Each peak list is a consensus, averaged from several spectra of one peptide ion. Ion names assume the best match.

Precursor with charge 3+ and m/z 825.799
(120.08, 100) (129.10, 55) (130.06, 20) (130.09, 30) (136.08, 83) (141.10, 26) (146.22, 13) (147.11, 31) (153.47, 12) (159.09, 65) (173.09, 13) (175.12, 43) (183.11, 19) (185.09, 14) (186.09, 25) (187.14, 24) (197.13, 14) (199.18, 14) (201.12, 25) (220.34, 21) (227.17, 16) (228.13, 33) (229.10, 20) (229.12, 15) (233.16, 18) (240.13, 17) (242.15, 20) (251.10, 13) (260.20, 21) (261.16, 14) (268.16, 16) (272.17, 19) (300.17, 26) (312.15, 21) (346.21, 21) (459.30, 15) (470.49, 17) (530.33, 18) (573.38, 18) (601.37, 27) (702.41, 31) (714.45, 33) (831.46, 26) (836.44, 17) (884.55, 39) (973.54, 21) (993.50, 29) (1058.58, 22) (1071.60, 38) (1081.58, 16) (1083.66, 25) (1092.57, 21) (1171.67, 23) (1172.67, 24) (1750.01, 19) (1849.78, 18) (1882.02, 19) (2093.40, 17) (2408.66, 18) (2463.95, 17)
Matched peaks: [(136.08, "immonium Y"), (129.10, "y1-H2O"), (884.55, "y10"), (1071.60, "b11"), (714.45, "y8"), (147.11, "y1"), (130.09, "y1-NH3"), (601.37, "y7"), (1083.66, "y12"), (201.12, "y2-NH3"), (346.21, "y4"), (973.54, "b20++"), (242.15, "LAG internal"), (530.33, "y6"), (240.13, "b2-H2O"), (459.30, "y5")]
What it could be:
* KEGITTLGTAVYSAAQGLLAALAGAK: 90%
PTMs: none | Chemical formula: C110H187N29O35 | Bonds covered: 9 of 25

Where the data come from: Sample: Escherichia coli. Method used for fragmentation: HCD.